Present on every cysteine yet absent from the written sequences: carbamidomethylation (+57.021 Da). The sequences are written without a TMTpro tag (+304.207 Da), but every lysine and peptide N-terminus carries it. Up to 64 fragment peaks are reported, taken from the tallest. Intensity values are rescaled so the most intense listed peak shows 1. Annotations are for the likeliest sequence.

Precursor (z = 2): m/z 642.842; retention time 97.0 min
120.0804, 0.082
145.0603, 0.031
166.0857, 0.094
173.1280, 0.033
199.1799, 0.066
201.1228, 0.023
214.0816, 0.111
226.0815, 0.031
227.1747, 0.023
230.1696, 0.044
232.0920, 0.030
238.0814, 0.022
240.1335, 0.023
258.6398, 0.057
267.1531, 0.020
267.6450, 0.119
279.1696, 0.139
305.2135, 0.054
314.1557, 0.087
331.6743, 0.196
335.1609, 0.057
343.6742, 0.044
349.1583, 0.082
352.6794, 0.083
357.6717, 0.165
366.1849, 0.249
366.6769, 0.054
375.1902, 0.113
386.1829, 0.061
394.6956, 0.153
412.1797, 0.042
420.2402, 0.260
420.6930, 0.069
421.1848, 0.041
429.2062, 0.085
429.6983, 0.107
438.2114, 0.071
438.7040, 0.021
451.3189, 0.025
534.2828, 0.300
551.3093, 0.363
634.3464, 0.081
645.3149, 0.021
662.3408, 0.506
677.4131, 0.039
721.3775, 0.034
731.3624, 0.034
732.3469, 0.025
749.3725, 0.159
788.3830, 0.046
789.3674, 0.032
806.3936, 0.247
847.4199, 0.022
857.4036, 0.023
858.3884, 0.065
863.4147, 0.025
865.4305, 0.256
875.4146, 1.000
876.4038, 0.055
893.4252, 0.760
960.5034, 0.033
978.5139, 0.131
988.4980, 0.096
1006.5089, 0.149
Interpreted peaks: F immonium = 120.0804 | internal SG = 145.0603 | y1 = 166.0857 | internal SL-CO = 173.1280 | internal LL-CO = 199.1799 | internal SL = 201.1228 | internal SGS-H2O = 214.0816 | internal LL = 227.1747 | internal SGS = 232.0920 | y2 = 279.1696 | tag ion = 305.2135 | b1 = 420.2402 | b2 = 534.2828 | a3 = 634.3464 | b3-NH3 = 645.3149 | b3 = 662.3408 | a4 = 721.3775 | b4-H2O = 731.3624 | b4-NH3 = 732.3469 | b4 = 749.3725 | b5-H2O = 788.3830 | b5-NH3 = 789.3674 | b5 = 806.3936 | y8 = 865.4305 | b6-H2O = 875.4146 | b6-NH3 = 876.4038 | b6 = 893.4252 | a7 = 978.5139 | b7-H2O = 988.4980 | b7 = 1006.5089
Proposed peptide: DNQSGSLLF [99%]
Modifications: only the fixed ones; Elemental formula: C50[13C]7H90N12[15N]2O19; Calculated monoisotopic mass: 1283.6682 Da; Explained intensity: 64%; Cleavages seen: 8 of 8; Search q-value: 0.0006; Protein match: Serpin H1 (Serpinh1, P19324); Residues: 393-401; Taxon: Mus musculus; Neutral mass: 1283.669 Da; Peptide ends: one end was not made by the enzyme

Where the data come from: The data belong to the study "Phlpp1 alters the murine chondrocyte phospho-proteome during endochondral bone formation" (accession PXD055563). The material is from Mus musculus. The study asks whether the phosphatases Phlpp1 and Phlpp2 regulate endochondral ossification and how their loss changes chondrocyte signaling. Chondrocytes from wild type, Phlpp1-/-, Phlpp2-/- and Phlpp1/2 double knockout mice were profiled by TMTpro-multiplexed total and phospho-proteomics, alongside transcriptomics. Sample details: material: chondrocytes; extract: total protein (unenriched); fraction: 12. The peptides result from digestion with trypsin. The mass spectrometer used for acquisition was Orbitrap Fusion Lumos.